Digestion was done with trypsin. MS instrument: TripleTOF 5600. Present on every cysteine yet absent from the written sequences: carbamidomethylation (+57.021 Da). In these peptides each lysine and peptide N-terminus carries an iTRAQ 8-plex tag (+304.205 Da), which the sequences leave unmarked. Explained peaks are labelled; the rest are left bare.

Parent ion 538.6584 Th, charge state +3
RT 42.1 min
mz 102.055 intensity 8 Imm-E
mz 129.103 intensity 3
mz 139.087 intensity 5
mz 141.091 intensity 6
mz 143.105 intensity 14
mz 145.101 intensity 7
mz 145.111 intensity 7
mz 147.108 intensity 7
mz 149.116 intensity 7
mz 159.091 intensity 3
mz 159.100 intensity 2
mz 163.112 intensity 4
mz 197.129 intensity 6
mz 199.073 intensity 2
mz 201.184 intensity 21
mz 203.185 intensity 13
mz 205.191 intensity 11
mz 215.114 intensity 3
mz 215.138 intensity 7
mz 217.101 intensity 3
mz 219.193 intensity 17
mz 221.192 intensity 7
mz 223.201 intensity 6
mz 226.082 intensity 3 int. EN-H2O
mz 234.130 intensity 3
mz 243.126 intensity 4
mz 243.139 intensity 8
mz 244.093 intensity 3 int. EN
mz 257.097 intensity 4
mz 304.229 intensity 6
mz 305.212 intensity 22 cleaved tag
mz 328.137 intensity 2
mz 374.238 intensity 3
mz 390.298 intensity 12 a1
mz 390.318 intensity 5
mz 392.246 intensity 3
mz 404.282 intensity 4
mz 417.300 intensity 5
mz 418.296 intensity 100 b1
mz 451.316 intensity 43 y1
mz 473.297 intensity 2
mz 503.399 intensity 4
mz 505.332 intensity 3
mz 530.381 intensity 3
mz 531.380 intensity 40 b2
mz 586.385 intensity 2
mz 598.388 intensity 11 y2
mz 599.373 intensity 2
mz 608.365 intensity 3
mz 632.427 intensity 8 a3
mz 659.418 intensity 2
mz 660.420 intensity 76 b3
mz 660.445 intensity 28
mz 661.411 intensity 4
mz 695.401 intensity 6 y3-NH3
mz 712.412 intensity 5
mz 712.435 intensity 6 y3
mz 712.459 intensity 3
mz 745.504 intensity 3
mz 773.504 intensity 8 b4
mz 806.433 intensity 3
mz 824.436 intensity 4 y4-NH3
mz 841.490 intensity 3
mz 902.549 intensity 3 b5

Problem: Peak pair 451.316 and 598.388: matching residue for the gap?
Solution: That is a gap of 147.072, so it matches phenylalanine (F) (residue mass 147.068).

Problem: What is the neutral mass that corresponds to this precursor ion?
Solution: 1612.953 Da, found by subtracting 1.00728 from the m/z and multiplying the difference by 3.

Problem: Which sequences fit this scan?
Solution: LIEIENFK
Est. probability: 99%